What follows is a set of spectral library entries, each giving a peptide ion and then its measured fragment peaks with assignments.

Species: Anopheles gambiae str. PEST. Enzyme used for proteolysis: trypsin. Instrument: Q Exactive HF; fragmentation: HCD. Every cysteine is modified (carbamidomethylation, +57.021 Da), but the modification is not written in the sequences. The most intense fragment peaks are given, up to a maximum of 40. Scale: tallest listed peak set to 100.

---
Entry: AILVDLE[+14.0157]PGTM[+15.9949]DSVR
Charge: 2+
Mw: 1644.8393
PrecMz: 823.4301
mz: [116.071,117.068,120.081,121.078,129.102,130.087,131.085,131.097,137.073,149.106,157.133,175.086,175.120,185.128,185.165,204.648,243.150,253.190,289.169,298.212,300.153,304.367,328.185,361.220,372.176,413.238,512.306,556.296,655.364,779.366,781.357,814.403,878.406,957.463,958.449,1021.458,1070.556,1134.545,1185.573,1249.560]
height: [8.7,18.0,5.2,6.8,5.0,5.5,5.3,18.8,22.6,5.5,19.2,6.7,6.5,40.4,6.2,10.2,6.8,5.3,6.8,42.8,5.4,5.0,31.0,14.5,9.3,5.0,5.9,6.8,6.5,5.2,6.4,100.0,96.5,25.6,5.1,14.2,6.4,14.7,18.5,8.6]
assignment: [null,null,null,null,null,null,null,null,null,null,"a2",null,"y1","b2",null,null,null,null,null,"b3",null,null,"int. LVD","y3","int. DLE[+14.0157]",null,"b5",null,null,null,"y7","y8-CH4SO","y8","y9-CH4SO",null,"y9",null,"y10","y11-CH4SO","y11"]
Match confidence: high